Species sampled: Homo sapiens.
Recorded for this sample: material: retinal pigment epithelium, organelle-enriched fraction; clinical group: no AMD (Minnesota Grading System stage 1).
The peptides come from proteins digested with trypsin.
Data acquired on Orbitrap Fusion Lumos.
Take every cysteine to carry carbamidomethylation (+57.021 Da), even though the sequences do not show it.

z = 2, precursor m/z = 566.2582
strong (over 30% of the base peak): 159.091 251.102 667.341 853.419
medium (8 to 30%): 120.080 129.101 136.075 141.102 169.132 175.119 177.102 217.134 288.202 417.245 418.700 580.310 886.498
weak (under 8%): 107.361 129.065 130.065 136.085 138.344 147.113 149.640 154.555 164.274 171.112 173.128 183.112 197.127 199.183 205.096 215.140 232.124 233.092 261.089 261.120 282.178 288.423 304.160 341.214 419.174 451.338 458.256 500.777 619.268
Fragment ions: y1 175.12, y2 304.16, y3 417.25, y4 580.31, y5 667.34, y6 853.42, y6-NH3++ 418.70, b2-H2O 261.09, a2 251.10, immonium Y 136.08, immonium W 159.09
Top hit: DYWSYLER
Confidence: almost certain, 99%
Also possible: n/a
Monoisotopic mass: 1130.5033 Da; Mass error: -1.3 ppm; Intensity explained: 63%; Bonds covered: 6 of 7; From protein: WD repeat-containing protein 91 (WDR91, A4D1P6); Species: Homo sapiens; Residues the ladder does not order: D1-Y2